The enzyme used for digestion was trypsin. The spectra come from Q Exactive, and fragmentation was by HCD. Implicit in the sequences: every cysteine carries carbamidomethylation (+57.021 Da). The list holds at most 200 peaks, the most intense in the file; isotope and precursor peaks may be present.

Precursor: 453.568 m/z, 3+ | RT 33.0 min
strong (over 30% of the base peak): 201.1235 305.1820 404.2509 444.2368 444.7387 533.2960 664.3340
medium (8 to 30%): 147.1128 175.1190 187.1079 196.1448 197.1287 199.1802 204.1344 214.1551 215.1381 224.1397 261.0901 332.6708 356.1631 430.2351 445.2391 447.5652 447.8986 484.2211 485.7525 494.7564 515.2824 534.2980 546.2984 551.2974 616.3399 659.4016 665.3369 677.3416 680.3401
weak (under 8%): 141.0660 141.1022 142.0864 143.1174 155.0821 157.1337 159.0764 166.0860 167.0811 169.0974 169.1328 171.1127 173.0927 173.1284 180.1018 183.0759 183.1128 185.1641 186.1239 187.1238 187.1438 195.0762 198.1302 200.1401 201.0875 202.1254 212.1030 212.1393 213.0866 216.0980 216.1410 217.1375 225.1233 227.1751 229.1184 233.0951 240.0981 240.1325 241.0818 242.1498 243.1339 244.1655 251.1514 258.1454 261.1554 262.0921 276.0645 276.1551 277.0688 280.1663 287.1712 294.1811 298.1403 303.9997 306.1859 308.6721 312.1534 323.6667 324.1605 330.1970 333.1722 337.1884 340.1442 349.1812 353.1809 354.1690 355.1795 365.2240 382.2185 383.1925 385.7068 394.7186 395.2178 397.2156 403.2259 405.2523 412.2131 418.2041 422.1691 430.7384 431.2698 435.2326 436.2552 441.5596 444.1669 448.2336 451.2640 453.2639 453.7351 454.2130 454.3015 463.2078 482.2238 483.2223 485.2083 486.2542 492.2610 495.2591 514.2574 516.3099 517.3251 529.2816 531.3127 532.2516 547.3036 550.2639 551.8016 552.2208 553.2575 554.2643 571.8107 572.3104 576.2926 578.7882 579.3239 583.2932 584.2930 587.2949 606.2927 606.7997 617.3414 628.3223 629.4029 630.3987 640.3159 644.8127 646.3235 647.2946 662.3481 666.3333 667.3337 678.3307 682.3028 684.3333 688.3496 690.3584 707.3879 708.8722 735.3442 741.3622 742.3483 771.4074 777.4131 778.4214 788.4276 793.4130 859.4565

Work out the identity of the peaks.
{"147.11": "y1", "431.27": "y3", "546.30": "y4", "330.20": "y5^2", "788.43": "y6", "394.72": "y6^2", "859.46": "y7", "430.24": "y7^2", "494.76": "y8^2", "551.30": "y9^2", "258.15": "y2-NH3", "771.41": "y6-NH3", "385.71": "y6-H2O^2", "485.75": "y8-H2O^2", "240.10": "b2-H2O", "241.08": "b2-NH3", "353.18": "b3-H2O", "354.17": "b3-NH3", "482.22": "b4-H2O", "553.26": "b5-H2O", "682.30": "b6-H2O", "447.57": "parent-H2O^3", "395.22": "y6^2+i", "430.74": "y7^2+i", "447.90": "parent-H2O^3+i", "448.23": "parent-H2O^3+2i", "486.25": "y8-H2O^2+i", "495.26": "y8^2+i", "547.30": "y4+i", "551.80": "y9^2+i", "554.26": "b5-H2O+i"}

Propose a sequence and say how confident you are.
  QELEAELDRQK | 0.99

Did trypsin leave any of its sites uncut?
The missed-cleavage count is 1, with no cut after R9.

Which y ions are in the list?
y1, y3, y4, y5, y6, y7, y8 and y9.

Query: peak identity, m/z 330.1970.
m/z 330.1970 is labelled y5^2, which refers to the last 5 residues (LDRQK), charge 2+.